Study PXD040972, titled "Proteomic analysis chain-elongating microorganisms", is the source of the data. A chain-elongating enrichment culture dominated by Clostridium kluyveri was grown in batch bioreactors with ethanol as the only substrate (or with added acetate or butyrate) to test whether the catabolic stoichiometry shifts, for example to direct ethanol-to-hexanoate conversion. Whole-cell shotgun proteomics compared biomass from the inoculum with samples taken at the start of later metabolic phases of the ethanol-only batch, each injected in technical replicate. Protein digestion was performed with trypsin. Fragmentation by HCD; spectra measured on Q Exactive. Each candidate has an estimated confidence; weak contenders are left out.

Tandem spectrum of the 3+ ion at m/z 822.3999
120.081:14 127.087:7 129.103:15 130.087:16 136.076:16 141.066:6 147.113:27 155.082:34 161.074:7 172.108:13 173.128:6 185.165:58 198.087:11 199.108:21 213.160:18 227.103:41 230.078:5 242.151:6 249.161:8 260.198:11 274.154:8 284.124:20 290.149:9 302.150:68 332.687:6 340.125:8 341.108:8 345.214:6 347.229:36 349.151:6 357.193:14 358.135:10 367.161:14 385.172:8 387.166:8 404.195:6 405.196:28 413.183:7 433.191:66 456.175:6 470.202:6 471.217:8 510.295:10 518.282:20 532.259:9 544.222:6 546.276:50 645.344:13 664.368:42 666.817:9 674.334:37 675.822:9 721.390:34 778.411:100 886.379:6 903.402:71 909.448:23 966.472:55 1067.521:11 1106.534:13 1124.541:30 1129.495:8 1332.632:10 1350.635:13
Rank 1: VIPGFMIQGGDPEGTGMGGPGYSIK
Probability: 99%
Other possibilities: -
PTMs: none | Formula: C109H169N27O34S2 | Intensity explained: 76% | Backbone bonds with an ion: 14 of 24 | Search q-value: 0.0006
Matched peaks: 778.411: y8; 302.150: internal-PGF; 433.191: internal-PGFM; 185.165: a2; 966.472: y10; 546.276: internal-PGFMI; 664.368: y6; 227.103: internal-PE; 674.334: internal-PGFMIQ; 347.229: y3; 721.390: y7; 155.082: internal-PG; 1124.541: y12; 147.113: y1; 909.448: y9; 199.108: internal-PE-CO; 284.124: internal-PEG; 213.160: b2; 136.076: Imm-Y; 130.087: y1-NH3; 129.103: y1-H2O; 120.081: Imm-F; 1350.635: y14; 1106.534: y12-H2O; 645.344: b6; 260.198: y2; 1067.521: y11; 358.135: internal-QGGD; 510.295: y4; 1332.632: y14-H2O; 666.817: y14-H2O^2; 675.822: y14^2; 385.172: internal-PEGT; 127.087: internal-PG-CO; 332.687: y6^2; 242.151: internal-IQ; 230.078: internal-GGD